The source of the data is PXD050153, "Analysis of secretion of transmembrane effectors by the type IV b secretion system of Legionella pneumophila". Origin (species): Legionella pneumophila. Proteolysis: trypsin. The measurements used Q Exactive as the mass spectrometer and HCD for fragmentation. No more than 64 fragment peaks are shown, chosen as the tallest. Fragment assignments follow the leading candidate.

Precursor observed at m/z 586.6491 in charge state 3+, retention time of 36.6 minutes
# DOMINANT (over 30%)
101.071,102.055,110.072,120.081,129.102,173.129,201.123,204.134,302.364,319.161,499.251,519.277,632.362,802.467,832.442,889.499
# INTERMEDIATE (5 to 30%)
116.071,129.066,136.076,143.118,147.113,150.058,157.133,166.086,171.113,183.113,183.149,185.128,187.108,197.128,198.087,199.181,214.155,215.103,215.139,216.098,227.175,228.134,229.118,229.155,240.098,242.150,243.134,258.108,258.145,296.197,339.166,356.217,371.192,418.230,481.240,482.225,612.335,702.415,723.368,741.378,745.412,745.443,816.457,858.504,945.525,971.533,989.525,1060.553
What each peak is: 147.11 [y1 +K], 204.13 [y2 +G], 319.16 [y3 +D], 418.23 [y4 +V], 519.28 [y5 +T], 632.36 [y6 +I], 745.44 [y7 +L], 802.47 [y8 +G], 889.50 [y9 +S], 242.15 [b2 +QI], 499.25 [b4 +NE(me)], 612.34 [b5 +L], 741.38 [b6 +E], 129.10 [y1-H2O], 187.11 [y2-NH3], 339.17 [b3-NH3], 481.24 [b4-H2O], 482.23 [b4-NH3], 723.37 [b6-H2O], 101.07 [a1], 214.16 [a2], 258.15 [internal SGL], 371.19 [internal INE(me)], 102.06 [immonium E]
Interpretation: QINE(me)LEQSGLITVDGK [90%]
Formula: C75H128N20O28 | Calculated monoisotopic mass: 1756.9207 Da | Precursor mass error: +2.7 ppm | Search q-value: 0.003 | Measured neutral mass: 1756.925 Da